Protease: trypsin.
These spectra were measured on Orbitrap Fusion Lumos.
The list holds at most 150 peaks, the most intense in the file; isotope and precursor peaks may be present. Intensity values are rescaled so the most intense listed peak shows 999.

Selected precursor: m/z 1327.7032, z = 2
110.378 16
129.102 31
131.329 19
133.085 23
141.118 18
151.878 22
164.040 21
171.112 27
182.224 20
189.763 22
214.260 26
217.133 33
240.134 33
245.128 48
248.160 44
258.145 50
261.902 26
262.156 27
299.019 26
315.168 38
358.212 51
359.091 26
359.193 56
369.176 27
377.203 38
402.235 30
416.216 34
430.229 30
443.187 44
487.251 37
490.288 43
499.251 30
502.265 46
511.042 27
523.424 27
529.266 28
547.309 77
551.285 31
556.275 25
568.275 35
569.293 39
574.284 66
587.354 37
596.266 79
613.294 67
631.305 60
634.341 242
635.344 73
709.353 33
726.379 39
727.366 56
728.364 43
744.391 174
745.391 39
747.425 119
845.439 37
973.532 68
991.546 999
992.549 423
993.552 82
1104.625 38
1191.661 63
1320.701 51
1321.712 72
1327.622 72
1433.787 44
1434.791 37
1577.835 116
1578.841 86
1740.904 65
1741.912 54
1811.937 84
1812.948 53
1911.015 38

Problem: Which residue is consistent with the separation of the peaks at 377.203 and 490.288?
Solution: The difference is 113.085, which corresponds to leucine or isoleucine (L/I), residue mass 113.084.

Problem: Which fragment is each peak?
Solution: 248.160 y2, 377.203 y3, 490.288 y4, 547.309 y5, 634.341 y6, 747.425 y7, 991.546 y9, 1104.625 y10, 1191.661 y11, 1320.701 y12, 1433.787 y13, 1577.835 y15, 1740.904 y16, 1811.937 y17, 1911.015 y18, 171.112 b2, 258.145 b3, 430.229 b5, 631.305 b7, 744.391 b8, 129.102 y1-H2O, 359.193 y3-H2O, 973.532 y9-H2O, 240.134 b3-H2O, 499.251 b6-H2O, 613.294 b7-H2O, 726.379 b8-H2O, 727.366 b8-NH3, 402.235 a5, 217.133 PF-CO internal, 245.128 PF internal, 315.168 SNI internal, 358.212 IPF internal, 416.216 TSNI internal, 502.265 PFISG internal, 635.344 y6 iso1, 728.364 b8-NH3 iso1, 745.391 b8 iso1, 992.549 y9 iso1, 993.552 y9 iso2, 1321.712 y12 iso1, 1434.791 y13 iso1, 1578.841 y15 iso1, 1741.912 y16 iso1, 1812.948 y17 iso1

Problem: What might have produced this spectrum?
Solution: GLSATSNIVAYGSIESIPFISGLETK
Est. probability: 99%